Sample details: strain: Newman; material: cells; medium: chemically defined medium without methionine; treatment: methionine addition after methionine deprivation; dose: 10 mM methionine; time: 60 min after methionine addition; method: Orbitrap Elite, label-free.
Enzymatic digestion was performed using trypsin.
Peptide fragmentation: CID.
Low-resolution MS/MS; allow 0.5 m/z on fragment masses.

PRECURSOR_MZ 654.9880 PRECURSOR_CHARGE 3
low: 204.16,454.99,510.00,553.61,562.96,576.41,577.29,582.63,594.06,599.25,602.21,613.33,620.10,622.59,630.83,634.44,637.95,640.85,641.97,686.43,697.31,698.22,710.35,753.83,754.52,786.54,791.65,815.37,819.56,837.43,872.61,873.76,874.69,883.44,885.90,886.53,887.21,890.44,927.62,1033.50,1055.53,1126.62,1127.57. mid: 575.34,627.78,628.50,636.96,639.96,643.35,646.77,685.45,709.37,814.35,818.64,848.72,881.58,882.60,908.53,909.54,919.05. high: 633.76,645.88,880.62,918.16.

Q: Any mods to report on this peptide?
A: Yes, the peptide has oxidation on M14.

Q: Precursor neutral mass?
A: A neutral mass of 1961.942 Da follows from (m/z − 1.00728) × 3.

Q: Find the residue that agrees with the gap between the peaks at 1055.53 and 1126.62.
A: Spacing 71.09 -> alanine (A), residue mass 71.04.

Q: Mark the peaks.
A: 204.16 = y2 | 709.37 = y6 | 837.43 = y7 | 908.53 = y8 | 454.99 = y8^2+ | 575.34 = y10^2+ | 639.96 = y11^2+ | 697.31 = y12^2+ | 818.64 = y14^2+ | 882.60 = y15^2+ | 918.16 = y16^2+ | 927.62 = b8 | 1055.53 = b9 | 1126.62 = b10 | 627.78 = b11^2+ | 880.62 = b15^2+ | 890.44 = y8-H2O | 685.45 = b6 or b12^2+ | 710.35 = y6 isotope | 1127.57 = b10 isotope

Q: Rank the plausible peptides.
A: KAQELDELQAKDQM[Oxidation]DGK
Probability correct: 99%
Alternatives: none found

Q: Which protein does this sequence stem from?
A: Glutamyl-tRNA(Gln) amidotransferase subunit A (gatA, A6QIC8), residues 54 to 70.

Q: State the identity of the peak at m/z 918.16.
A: Ion: y16^2+. m/z: 918.16. Corresponds to the last 16 residues (AQELDELQAKDQMDGK), charge 2+.